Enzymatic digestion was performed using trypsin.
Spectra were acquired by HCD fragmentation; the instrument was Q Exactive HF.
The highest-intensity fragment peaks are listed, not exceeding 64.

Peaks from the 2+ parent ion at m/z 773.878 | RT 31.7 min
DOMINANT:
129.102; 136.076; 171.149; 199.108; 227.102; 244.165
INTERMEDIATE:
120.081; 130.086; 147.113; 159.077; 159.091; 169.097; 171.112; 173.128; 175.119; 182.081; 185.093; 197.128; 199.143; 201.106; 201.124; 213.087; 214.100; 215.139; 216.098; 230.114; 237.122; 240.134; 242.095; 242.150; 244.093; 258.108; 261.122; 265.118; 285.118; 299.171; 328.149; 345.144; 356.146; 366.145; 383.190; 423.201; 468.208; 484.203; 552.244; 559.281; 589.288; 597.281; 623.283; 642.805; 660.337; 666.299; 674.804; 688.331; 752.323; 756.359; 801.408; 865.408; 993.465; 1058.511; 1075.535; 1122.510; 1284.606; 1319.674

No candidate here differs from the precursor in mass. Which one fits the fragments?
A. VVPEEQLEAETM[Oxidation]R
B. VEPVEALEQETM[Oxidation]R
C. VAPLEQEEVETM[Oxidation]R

A
Looking at matched b and y ions, we get 10 for A, 5 for B and 4 for C.

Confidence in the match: 99%
Annotation: y1 175.119, y3 423.201, y4 552.244, y5 623.283, y6 752.323, y7 865.408, y8 993.465, y9 1122.510, y11²⁺ 674.804, b2 199.143, y5-CH4SO 559.281, y7-CH4SO 801.408, y9-CH4SO 1058.511, y11-CH4SO 1284.606, y11-CH4SO²⁺ 642.805, y11-NH3²⁺ 666.299, a2 171.149, int. PEE 356.146, int. PEEQ 484.203